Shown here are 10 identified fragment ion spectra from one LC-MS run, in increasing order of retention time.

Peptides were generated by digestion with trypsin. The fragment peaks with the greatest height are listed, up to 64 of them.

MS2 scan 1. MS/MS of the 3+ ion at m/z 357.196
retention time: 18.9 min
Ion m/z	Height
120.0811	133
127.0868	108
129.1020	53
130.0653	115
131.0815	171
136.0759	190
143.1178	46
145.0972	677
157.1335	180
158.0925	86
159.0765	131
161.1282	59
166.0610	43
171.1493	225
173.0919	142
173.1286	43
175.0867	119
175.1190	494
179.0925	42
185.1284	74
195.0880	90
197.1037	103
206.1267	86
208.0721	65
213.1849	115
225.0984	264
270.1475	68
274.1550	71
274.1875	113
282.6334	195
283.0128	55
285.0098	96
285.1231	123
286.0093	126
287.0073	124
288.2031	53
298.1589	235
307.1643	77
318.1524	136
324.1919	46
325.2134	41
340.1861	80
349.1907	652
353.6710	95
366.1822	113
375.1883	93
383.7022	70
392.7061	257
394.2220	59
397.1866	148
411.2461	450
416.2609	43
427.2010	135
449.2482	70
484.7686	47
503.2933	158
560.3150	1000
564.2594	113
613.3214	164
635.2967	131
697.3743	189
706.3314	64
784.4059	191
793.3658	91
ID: TALSHGSQLR
Confidence: 99%
Close rivals: n/a
Elemental formula: C44H76N16O15; Share of listed intensity explained: 50%; Cleavages seen: 9 of 9; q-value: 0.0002; Protein: Vesicle-fusing ATPase (PTSG_11682, F2TYA0)
Ions assigned: y1 175.1190, y2 288.2031, y3 416.2609, y4 503.2933, y5 560.3150, y6 697.3743, y6(2+) 349.1907, y7 784.4059, y7(2+) 392.7061, y8(2+) 449.2482, y9(2+) 484.7686, b2 173.0919, y1-17 158.0925, y6-18(2+) 340.1861, y7-18(2+) 383.7022, a2 145.0972, internal AL-28 157.1335, internal AL 185.1284, internal HG 195.0880, internal SH-28 197.1037, internal SH 225.0984

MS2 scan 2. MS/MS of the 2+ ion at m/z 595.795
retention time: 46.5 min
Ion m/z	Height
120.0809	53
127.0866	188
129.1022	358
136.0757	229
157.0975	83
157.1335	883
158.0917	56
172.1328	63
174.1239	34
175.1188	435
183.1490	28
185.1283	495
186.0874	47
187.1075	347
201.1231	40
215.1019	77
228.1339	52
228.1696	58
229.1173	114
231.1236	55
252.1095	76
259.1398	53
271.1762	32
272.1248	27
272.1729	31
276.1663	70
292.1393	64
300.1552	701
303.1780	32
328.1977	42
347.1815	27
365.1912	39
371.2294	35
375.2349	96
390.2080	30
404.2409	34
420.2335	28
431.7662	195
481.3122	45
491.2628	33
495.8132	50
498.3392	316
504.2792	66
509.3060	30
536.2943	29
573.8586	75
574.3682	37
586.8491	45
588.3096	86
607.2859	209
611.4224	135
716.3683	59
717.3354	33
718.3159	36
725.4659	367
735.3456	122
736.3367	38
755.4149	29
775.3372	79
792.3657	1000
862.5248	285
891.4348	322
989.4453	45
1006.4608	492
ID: ALDVGQCEVTR
Confidence: 90%
Close rivals: n/a
Protein: Coronin (PTSG_01270, F2TZV2)
Ions assigned: y1 175.1188, y2 276.1663, y3 375.2349, y4 504.2792, y5 607.2859, y6 735.3456, y7 792.3657, y8 891.4348, y9 1006.4608, b2 185.1283, b3 300.1552, y1-17 158.0917, y2-17 259.1398, y6-18 717.3354, y6-17 718.3159, y7-17 775.3372, a2 157.1335, internal VG-28 129.1022, internal VG 157.0975, internal GQ 186.0874, internal DV-28 187.1075, internal VT 201.1231, internal DV 215.1019, internal LD 229.1173, internal DVG 272.1248

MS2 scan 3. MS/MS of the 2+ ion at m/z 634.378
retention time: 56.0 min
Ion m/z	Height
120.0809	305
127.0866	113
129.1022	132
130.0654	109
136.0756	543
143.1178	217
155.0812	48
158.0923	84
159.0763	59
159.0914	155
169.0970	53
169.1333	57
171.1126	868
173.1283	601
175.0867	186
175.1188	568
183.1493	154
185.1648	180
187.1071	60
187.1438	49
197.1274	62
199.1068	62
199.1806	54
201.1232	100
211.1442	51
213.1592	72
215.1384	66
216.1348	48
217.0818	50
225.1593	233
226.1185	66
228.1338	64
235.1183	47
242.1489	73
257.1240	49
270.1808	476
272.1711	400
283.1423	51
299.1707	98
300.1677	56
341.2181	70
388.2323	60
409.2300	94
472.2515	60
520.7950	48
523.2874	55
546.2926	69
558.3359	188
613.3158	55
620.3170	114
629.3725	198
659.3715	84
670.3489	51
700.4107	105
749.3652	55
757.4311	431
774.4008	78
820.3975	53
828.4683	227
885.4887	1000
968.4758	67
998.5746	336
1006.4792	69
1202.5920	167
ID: VAVIGAGAAGLAAAR
Confidence: 99%
Close rivals: n/a
Elemental formula: C55H98N18O16; Share of listed intensity explained: 51%; Cleavages seen: 10 of 14; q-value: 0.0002; Protein: Flavin-containing monooxygenase (PTSG_12173, F2U8H6)
Ions assigned: y1 175.1188, y4 388.2323, y6 558.3359, y7 629.3725, y8 700.4107, y9 757.4311, y10 828.4683, y11 885.4887, y12 998.5746, b2 171.1126, b3 270.1808, y1-17 158.0923, y3-17 300.1677, a2 143.1178, internal VI-28 185.1648, internal VI 213.1592, internal IGA 242.1489, internal GAGA 257.1240, internal IGAG 299.1707, internal AVIG 341.2181

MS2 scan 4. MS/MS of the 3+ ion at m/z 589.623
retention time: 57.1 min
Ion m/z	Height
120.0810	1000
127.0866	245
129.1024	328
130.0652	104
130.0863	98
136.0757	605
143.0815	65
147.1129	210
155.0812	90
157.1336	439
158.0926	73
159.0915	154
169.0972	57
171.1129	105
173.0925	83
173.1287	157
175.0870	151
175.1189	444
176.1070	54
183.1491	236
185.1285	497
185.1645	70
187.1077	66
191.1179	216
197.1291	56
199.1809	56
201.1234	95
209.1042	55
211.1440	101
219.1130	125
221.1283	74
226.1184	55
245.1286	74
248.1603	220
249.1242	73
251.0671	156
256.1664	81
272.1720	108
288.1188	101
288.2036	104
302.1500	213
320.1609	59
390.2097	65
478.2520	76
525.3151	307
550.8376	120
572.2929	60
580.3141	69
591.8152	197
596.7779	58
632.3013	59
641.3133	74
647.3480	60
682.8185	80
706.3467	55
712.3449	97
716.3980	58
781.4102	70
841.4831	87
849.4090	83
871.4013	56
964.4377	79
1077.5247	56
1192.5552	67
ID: IAAFTADLDHAYTETK
Confidence: 99%
Close rivals: n/a
Elemental formula: C79H119N19O27; Share of listed intensity explained: 58%; Cleavages seen: 13 of 15; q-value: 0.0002; Protein: CCT-theta (PTSG_12673, F2UHS5)
Ions assigned: y1 147.1129, y2 248.1603, y4 478.2520, y5 641.3133, y6 712.3449, y7 849.4090, y8 964.4377, y9 1077.5247, y10 1192.5552, y10(2+) 596.7779, y11(2+) 632.3013, y12(2+) 682.8185, b2 185.1285, b3 256.1664, y1-18 129.1024, y1-17 130.0863, a2 157.1336, internal AA 143.0815, internal TA-18 155.0812, internal TA 173.0925, internal AF-28 191.1179, internal HA 209.1042, internal AF 219.1130, internal FT-28 221.1283, internal FT 249.1242, internal TAD 288.1188, internal AFT-18 302.1500, internal AFT 320.1609, imm(F) 120.0810, imm(Y) 136.0757

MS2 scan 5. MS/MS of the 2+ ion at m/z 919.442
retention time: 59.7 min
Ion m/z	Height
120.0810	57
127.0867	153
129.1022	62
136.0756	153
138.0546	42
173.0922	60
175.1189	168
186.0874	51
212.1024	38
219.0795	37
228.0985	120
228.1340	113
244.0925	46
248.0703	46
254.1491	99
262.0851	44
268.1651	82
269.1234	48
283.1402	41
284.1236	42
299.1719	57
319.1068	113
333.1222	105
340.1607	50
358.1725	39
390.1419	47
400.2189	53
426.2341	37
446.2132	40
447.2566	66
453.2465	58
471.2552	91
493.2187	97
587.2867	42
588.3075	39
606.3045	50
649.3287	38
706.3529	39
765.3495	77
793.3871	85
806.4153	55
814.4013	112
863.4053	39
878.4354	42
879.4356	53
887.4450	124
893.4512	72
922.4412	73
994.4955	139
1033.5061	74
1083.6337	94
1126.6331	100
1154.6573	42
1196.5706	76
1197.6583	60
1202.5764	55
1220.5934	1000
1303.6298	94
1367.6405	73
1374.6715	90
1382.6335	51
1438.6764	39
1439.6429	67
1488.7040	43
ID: ATINAM[+15.9949]PETSSLLSQCR
Confidence: 90%
Close rivals: n/a
Ions assigned: y1 175.1189, y4 493.2187, y5 606.3045, y7 806.4153, y8 893.4512, y9 994.4955, y11 1220.5934, y12 1367.6405, y13 1438.6764, b2 173.0922, b4 400.2189, b5 471.2552, y11-18 1202.5764, y12-64 1303.6298, y13-64 1374.6715, y14-64 1488.7040, b3-18 268.1651, b5-18 453.2465, parent-64(2+) 887.4450, internal INA 299.1719, internal SQC 319.1068, internal NAM[+15.9949] 333.1222

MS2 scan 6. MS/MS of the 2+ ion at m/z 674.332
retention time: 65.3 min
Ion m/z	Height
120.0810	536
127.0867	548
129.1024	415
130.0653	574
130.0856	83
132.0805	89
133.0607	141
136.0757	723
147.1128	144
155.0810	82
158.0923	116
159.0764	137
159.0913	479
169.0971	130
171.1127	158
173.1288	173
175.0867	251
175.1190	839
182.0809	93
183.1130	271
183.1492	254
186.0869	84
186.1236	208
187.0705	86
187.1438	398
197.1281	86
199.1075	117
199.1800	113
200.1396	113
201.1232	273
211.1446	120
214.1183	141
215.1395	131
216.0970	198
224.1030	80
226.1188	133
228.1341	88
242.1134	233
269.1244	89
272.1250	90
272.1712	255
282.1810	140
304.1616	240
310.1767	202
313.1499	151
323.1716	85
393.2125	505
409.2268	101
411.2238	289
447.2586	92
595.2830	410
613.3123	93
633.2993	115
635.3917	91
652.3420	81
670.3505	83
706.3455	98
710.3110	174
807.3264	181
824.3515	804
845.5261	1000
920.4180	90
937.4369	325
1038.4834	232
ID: [-17.0265]-QVVTLNDYQER
Confidence: 99%
Close rivals: n/a
Elemental formula: C58H90N16O21; Share of listed intensity explained: 37%; Cleavages seen: 7 of 10; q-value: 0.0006; Protein: UDP-glucose 6-dehydrogenase (PTSG_00388, F2TWC2)
Ions assigned: y1 175.1190, y2 304.1616, y4 595.2830, y5 710.3110, y6 824.3515, y7 937.4369, y8 1038.4834, b3 310.1767, b4 411.2238, y1-17 158.0923, y6-17 807.3264, y7-17 920.4180, b4-18 393.2125, a2 183.1130, a3 282.1810, imm(Y) 136.0757

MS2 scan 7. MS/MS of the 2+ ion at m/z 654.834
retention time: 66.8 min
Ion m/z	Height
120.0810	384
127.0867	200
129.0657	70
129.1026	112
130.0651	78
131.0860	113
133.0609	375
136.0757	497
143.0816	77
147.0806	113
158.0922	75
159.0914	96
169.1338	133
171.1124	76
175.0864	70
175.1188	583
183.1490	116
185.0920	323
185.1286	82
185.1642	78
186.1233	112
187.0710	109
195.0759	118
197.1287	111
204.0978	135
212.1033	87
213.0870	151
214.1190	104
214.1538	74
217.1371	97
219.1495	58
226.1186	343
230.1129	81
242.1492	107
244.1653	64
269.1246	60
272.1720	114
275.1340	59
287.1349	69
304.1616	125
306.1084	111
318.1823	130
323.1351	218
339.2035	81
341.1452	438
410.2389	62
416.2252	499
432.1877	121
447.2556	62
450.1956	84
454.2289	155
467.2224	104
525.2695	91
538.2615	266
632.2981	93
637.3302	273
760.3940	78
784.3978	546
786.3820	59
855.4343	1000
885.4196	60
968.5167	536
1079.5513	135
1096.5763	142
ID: DPQLAFVAYER
Confidence: 99%
Close rivals: n/a
Elemental formula: C60H89N15O18; Share of listed intensity explained: 65%; Cleavages seen: 9 of 10; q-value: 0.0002; Protein: Clathrin heavy chain (PTSG_02909, F2U3P4)
Ions assigned: y1 175.1188, y2 304.1616, y3 467.2224, y4 538.2615, y5 637.3302, y6 784.3978, y7 855.4343, y8 968.5167, y9 1096.5763, b2 213.0870, b3 341.1452, b4 454.2289, b5 525.2695, y1-17 158.0922, y2-17 287.1349, y3-17 450.1956, y9-17 1079.5513, b2-18 195.0759, b3-18 323.1351, a2 185.0920, internal VA 171.1124, internal LA 185.1286, internal QL-28 214.1538, internal PQ 226.1186, internal QL 242.1492, internal AFV 318.1823, internal PQL 339.2035, internal PQLA 410.2389, imm(F) 120.0810, imm(Y) 136.0757

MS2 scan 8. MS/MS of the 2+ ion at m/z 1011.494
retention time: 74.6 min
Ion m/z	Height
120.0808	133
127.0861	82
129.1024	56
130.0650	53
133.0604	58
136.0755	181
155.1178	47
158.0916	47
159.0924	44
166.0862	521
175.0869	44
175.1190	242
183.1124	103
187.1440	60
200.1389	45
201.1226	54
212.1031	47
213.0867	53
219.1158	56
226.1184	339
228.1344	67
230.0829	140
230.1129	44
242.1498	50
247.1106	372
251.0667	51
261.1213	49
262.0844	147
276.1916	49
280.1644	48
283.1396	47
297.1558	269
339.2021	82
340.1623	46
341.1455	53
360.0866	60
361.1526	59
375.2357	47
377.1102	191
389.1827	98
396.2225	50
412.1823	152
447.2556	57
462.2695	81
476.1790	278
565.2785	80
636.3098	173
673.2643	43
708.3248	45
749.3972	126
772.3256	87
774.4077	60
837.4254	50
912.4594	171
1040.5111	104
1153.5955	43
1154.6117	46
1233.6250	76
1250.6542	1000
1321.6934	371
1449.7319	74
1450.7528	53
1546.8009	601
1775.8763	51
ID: VM[+15.9949]NDPQAPLQYLACSSLR
Confidence: 90%
Close rivals: n/a
Protein: Uncharacterized protein (PTSG_04566, F2U7T2)
Ions assigned: y1 175.1190, y3 375.2357, y4 462.2695, y5 565.2785, y6 636.3098, y7 749.3972, y8 912.4594, y9 1040.5111, y10 1153.5955, y11 1250.6542, y12 1321.6934, y13 1449.7319, y14 1546.8009, y16 1775.8763, b2 247.1106, b3 361.1526, b4 476.1790, b7 772.3256, y1-17 158.0916, y11-17 1233.6250, b2-64 183.1124, b3-64 297.1558, b4-64 412.1823, b7-64 708.3248, a2 219.1158, internal SL 201.1226, internal DP 213.0867, internal PQ 226.1184, internal LQ 242.1498, internal M[+15.9949]N 262.0844, internal PLQ 339.2021, internal DPQ 341.1455, internal M[+15.9949]ND 377.1102, imm(Y) 136.0755

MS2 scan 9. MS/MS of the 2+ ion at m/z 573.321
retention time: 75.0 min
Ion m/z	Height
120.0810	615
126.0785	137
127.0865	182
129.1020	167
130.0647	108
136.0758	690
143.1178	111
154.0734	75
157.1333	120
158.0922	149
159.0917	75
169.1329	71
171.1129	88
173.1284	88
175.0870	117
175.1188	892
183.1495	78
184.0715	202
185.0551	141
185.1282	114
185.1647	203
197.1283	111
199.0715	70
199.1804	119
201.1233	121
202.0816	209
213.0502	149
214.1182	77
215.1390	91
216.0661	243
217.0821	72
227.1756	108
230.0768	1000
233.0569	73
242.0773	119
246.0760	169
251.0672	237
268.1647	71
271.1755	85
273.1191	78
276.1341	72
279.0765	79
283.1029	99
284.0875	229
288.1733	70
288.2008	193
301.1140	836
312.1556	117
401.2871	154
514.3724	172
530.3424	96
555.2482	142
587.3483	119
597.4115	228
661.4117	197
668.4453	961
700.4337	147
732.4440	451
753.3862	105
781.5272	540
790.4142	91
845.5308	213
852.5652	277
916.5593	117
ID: NDALAM[+15.9949]LLLR
Confidence: 99%
Close rivals: n/a
Elemental formula: C49H88N14O15S; Share of listed intensity explained: 54%; Cleavages seen: 8 of 9; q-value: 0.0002; Protein: tRNA (adenine(58)-N(1))-methyltransferase non-catalytic subunit TRM6 (PTSG_06482, F2UFX9)
Ions assigned: y1 175.1188, y2 288.2008, y3 401.2871, y4 514.3724, y5 661.4117, y6 732.4440, y7 845.5308, y8 916.5593, b2 230.0768, b3 301.1140, y1-17 158.0922, y2-17 271.1755, y5-64 597.4115, y6-64 668.4453, y7-64 781.5272, y8-64 852.5652, b2-17 213.0502, b3-18 283.1029, b3-17 284.0875, a2 202.0816, a3 273.1191

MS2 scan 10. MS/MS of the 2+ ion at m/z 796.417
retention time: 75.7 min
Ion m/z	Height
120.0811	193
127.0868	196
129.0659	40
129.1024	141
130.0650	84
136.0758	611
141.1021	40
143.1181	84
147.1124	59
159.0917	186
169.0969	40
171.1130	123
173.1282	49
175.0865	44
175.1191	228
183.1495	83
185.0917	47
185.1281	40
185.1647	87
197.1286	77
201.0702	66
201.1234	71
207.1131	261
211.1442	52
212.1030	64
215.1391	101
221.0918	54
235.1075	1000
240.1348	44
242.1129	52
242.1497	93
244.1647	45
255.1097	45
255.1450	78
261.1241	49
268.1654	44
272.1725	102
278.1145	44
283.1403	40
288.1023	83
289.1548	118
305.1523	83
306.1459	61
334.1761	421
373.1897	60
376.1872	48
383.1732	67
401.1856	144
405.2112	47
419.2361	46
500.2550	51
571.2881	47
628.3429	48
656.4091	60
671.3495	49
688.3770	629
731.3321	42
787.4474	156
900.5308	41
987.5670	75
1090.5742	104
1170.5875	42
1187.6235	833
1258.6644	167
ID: YAVAPCSLVPTAFPR
Confidence: 90%
Close rivals: n/a
Protein: Glutathione synthetase (PTSG_00178, F2TVR1)
Ions assigned: y1 175.1191, y2 272.1725, y3 419.2361, y6 688.3770, y7 787.4474, y8 900.5308, y9 987.5670, y10 1090.5742, y11 1187.6235, y12 1258.6644, b2 235.1075, b3 334.1761, b4 405.2112, y2-17 255.1450, y6-17 671.3495, y11-17 1170.5875, a2 207.1131, internal AP-28 141.1021, internal AV-28 143.1181, internal AP 169.0969, internal AV 171.1130, internal SL-28 173.1282, internal VP 197.1286, internal PC 201.0702, internal SL 201.1234, internal AVA 242.1497, internal VAP 268.1654, internal PCS 288.1023, internal PCSL 401.1856, internal PCSLV 500.2550, imm(F) 120.0811, imm(Y) 136.0758